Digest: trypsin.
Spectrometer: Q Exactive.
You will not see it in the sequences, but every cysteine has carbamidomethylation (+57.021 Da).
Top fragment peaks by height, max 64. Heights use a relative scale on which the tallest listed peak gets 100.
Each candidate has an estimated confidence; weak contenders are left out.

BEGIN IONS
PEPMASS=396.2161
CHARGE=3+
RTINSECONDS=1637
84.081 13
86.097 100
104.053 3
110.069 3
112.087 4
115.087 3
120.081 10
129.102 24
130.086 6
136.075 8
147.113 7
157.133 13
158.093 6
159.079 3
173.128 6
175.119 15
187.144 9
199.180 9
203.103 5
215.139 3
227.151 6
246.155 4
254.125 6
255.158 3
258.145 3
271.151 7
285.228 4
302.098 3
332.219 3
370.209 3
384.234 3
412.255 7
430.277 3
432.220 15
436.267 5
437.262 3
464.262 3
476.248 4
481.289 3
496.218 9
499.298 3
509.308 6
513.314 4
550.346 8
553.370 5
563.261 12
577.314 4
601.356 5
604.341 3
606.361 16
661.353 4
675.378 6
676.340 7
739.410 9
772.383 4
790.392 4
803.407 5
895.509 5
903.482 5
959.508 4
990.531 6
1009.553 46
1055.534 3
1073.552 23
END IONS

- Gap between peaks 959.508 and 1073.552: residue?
  The separation is 114.044, consistent with asparagine (N) at residue mass 114.043.

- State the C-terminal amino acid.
  It is arginine (R).

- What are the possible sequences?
  - INRPPISM[+15.9949]SR	99%

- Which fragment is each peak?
    86.097 L/I immonium
  104.053 M immonium
  112.087 R-NH3 immonium
  158.093 y1-NH3
  175.119 y1
  384.234 b3
  432.220 y4-CH4SO
  464.262 b4-NH3
  481.289 b4
  496.218 y4
  739.410 y7-CH4SO
  803.407 y7
  895.509 y8-CH4SO
  959.508 y8
  1009.553 y9-CH4SO
  1055.534 y9-H2O
  1073.552 y9

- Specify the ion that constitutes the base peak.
  That's L/I immonium at m/z 86.097, in other words the immonium ion of leucine or isoleucine.

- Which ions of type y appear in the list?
  y1, y4, y7, y8 and y9.

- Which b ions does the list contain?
  b3 and b4.

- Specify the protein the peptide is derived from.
  Large ribosomal subunit protein uL15/eL18 domain-containing protein (LOC112286733, A9S3J2, Physcomitrium patens), residues 57 to 66 (shared; other genes: 1).